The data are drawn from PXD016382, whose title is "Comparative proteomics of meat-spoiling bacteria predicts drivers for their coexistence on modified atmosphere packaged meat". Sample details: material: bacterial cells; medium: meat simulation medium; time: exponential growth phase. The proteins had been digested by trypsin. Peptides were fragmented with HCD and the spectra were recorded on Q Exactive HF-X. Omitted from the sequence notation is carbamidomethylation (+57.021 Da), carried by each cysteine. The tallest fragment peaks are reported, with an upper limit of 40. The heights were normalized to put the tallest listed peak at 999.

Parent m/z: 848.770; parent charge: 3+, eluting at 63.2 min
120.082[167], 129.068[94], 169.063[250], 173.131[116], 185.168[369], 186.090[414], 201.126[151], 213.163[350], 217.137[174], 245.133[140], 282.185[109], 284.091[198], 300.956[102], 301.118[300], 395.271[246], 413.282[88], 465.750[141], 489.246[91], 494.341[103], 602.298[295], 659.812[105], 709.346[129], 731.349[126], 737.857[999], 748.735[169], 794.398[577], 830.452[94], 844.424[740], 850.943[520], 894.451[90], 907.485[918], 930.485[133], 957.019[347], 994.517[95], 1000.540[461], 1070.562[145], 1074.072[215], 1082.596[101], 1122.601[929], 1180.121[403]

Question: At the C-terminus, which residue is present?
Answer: R = arginine.

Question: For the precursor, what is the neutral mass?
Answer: The m/z less the proton mass (1.00728), all multiplied by 3, is 2543.288 Da.

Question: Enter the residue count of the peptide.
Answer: 24 residues.

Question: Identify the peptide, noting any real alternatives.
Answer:
1) GQDPFSVLLLGVDTGDLGRDEQGR | 99%

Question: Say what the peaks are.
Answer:
ion	m/z
imm(F)	120.082
b2-NH3+	169.063
VL-CO internal	185.168
b2+	186.090
VL internal	213.163
PF-CO internal	217.137
PF internal	245.133
b3-NH3+	284.091
b3+	301.118
SVLL internal	413.282
y8++	465.750
y4+	489.246
y11++	602.298
y12++	659.812
y13++	709.346
b7+	731.349
y14++	737.857
y21+++	748.735
y15++	794.398
b8+	844.424
y16++	850.943
y17++	907.485
y8+	930.485
y18++	957.019
y19++	1000.540
y20++	1074.072
y21++	1122.601
y22++	1180.121